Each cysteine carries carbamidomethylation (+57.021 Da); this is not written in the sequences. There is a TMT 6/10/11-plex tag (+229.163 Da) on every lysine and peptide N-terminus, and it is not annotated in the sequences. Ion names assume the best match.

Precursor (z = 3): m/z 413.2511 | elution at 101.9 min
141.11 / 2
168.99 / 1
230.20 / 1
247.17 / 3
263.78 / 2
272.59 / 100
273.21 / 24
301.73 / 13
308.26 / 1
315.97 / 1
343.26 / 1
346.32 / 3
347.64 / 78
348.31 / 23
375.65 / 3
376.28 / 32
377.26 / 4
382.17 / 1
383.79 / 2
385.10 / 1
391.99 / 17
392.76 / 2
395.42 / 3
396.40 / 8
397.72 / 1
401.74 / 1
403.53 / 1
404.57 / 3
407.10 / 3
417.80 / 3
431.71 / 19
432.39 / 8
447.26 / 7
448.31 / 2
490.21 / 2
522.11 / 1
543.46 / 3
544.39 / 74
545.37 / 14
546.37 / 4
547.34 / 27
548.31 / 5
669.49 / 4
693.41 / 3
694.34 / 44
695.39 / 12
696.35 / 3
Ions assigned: {"y3^2": 272.59, "y4^2": 346.32, "b4^2": 347.64, "y1": 376.28, "y1 iso1": 377.26, "b5^2": 396.40, "b6^2": 431.71, "y2": 447.26, "y3": 544.39, "y3 iso1": 545.37, "b3": 547.34, "b3 iso1": 548.31, "b4": 694.34, "b4 iso1": 695.39}
Possible sequences: {"LFGM[+15.9949]PAK": "99%"}
Modifications: oxidation on M4
Elemental formula: C52[13C]8H98N10[15N]2O13S
Calculated mass: 1236.7306 Da
Error: +0.7 ppm
Intensity explained: 75%
Cleavages seen: 4 of 6
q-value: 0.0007

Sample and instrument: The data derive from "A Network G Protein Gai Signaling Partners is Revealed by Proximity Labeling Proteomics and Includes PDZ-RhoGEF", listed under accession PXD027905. The sample is from Homo sapiens. The proteins had been digested by trypsin. Fragmentation: CID; instrument: Orbitrap Fusion. The fragment scans are low resolution (about ±0.5 m/z).